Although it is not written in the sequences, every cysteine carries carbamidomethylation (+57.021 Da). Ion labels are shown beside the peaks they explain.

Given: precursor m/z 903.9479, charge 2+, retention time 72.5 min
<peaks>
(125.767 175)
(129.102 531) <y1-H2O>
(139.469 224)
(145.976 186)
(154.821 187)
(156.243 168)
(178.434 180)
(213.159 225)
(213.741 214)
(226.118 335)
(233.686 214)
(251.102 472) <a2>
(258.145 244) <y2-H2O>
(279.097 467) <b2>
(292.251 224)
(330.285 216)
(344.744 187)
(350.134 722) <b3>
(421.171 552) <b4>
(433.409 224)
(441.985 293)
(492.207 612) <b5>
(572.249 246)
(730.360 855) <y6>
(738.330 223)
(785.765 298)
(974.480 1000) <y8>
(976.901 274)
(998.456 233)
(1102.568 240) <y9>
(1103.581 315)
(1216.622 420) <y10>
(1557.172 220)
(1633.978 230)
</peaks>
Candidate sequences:
* DYAAAVNKPFPEIDEK (prob. 99%)
PTMs: none | Bond coverage: 8 of 15 | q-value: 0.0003 | Measured neutral mass: 1805.881 Da | Order taken from the database: D1-Y2, P9-F10, P11-K16

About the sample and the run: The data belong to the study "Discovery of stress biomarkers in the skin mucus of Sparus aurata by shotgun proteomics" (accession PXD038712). Species: Sparus aurata. Experimental condition: material: skin mucus; treatment: hypoxia. Proteolysis was carried out with trypsin. What were the spectra measured on? Q Exactive.